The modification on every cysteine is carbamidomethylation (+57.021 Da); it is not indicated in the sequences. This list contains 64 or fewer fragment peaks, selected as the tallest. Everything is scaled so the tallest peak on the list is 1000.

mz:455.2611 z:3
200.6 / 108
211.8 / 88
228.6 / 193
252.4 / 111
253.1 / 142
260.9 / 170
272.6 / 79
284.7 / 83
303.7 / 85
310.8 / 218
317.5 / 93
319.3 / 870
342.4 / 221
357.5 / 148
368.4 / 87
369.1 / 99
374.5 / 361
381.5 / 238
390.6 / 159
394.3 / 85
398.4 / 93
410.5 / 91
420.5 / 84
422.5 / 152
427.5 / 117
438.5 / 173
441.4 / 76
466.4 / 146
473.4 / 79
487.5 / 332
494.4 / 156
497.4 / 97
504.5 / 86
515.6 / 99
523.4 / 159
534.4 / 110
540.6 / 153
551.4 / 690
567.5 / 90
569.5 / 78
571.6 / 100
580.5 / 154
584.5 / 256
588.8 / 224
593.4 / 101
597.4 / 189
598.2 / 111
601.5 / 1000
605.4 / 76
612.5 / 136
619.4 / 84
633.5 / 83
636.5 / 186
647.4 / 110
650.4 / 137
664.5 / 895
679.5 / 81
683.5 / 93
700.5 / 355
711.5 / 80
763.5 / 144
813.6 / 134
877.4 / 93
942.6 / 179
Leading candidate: GINHEIVNINLK, 0.99
Chemical formula: C60H102N18O18; Monoisotopic mass: 1362.7619 Da; Precursor mass error: -0.3 ppm; Share of listed intensity explained: 40%; Cleavages seen: 8 of 11; Measured neutral mass: 1362.761 Da
Fragment annotation: y3 = 374.5 | y4 = 487.5 | y5 = 601.5 | y6 = 700.5 | y7 = 813.6 | y8 = 942.6 | y9++ = 540.6 | y10++ = 597.4 | b4++ = 211.8 | b5 = 551.4 | b6 = 664.5 | b7 = 763.5 | b8 = 877.4 | b5-NH3 = 534.4

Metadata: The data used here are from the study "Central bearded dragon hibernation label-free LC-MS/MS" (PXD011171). organism=Pogona vitticeps. Cleaved with trypsin. Instrument | Orbitrap Fusion Lumos. Fragments were measured at unit resolution, so match them within 0.5 m/z.